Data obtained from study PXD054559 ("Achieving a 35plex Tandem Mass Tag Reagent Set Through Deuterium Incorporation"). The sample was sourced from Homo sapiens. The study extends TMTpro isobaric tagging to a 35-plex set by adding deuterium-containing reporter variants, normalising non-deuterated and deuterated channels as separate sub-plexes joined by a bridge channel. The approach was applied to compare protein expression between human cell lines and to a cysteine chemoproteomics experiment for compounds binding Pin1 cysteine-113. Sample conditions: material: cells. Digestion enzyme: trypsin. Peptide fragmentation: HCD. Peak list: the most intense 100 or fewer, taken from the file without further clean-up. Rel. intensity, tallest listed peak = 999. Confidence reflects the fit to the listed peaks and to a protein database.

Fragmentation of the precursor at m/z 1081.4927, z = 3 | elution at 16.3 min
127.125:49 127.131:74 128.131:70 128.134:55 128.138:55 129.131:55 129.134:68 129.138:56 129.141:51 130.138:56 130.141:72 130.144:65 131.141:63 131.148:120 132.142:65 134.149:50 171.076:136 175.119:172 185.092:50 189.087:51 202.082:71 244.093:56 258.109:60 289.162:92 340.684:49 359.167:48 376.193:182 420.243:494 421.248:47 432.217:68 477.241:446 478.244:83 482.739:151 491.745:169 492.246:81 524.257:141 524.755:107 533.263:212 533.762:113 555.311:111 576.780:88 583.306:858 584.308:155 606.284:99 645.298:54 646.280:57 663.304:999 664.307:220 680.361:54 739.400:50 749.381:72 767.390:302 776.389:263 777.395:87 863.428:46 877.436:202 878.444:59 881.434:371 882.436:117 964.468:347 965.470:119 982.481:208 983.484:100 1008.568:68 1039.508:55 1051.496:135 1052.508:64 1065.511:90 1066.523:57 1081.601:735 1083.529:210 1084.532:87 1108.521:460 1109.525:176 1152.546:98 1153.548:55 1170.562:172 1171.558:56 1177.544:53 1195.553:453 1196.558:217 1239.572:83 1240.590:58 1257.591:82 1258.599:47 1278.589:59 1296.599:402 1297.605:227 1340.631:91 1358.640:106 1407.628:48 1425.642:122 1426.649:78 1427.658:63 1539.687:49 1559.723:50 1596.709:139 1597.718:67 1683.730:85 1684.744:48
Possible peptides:
#1 [+304.2071]-DYPSNTTSSTSNSGNETSGSSTIGETSNR (prob. 99%)
Mods: a TMTpro tag on the N-terminus
Calculated monoisotopic mass: 3241.4415 Da
Error: +4.5 ppm
Backbone bonds with an ion: 27 of 28
Observed mass: 3241.456 Da
Marked peaks:
m/z 127.125: reporter
m/z 127.131: reporter
m/z 128.131: reporter
m/z 128.134: reporter
m/z 128.138: reporter
m/z 129.131: reporter
m/z 129.134: reporter
m/z 129.138: reporter
m/z 129.141: reporter
m/z 130.138: reporter
m/z 130.141: reporter
m/z 130.144: reporter
m/z 131.141: reporter
m/z 131.148: reporter
m/z 132.142: reporter
m/z 134.149: reporter
m/z 171.076: internal TS-H2O
m/z 175.119: y1
m/z 185.092: internal PS
m/z 189.087: internal TS
m/z 202.082: internal SN
m/z 244.093: internal NE
m/z 289.162: y2
m/z 359.167: y3-NH3
m/z 376.193: y3
m/z 420.243: b1
m/z 421.248: b1 13C
m/z 477.241: y4
m/z 478.244: y4 13C
m/z 482.739: y9++
m/z 555.311: a2
m/z 583.306: b2
m/z 584.308: b2 13C
m/z 606.284: y5
m/z 645.298: y6-H2O
m/z 646.280: y6-NH3
m/z 663.304: y6
m/z 664.307: y6 13C
m/z 680.361: b3
m/z 749.381: b4-H2O
m/z 767.390: b4
m/z 776.389: y7
m/z 777.395: y7 13C
m/z 863.428: b5-H2O
m/z 877.436: y8
m/z 878.444: y8 13C
m/z 881.434: b5
m/z 882.436: b5 13C
m/z 964.468: y9
m/z 965.470: y9 13C
m/z 982.481: b6
m/z 983.484: b6 13C
m/z 1051.496: y10
m/z 1052.508: y10 13C
m/z 1065.511: b7-H2O
m/z 1066.523: b7-H2O 13C
m/z 1083.529: b7
m/z 1084.532: b7 13C
m/z 1108.521: y11
m/z 1109.525: y11 13C
m/z 1152.546: b8-H2O
m/z 1153.548: b8-H2O 13C
m/z 1170.562: b8
m/z 1171.558: b8 13C
m/z 1177.544: y12-H2O
m/z 1195.553: y12
m/z 1196.558: y12 13C
m/z 1239.572: b9-H2O
m/z 1257.591: b9
m/z 1258.599: b9 13C
m/z 1278.589: y13-H2O
m/z 1296.599: y13
m/z 1297.605: y13 13C
m/z 1340.631: b10-H2O
m/z 1358.640: b10
m/z 1407.628: y14-H2O
m/z 1425.642: y14
m/z 1426.649: y14 13C
m/z 1427.658: y14 13C2
m/z 1539.687: y15
m/z 1559.723: b12
m/z 1596.709: y16
m/z 1597.718: y16 13C
m/z 1683.730: y17
m/z 1684.744: y17 13C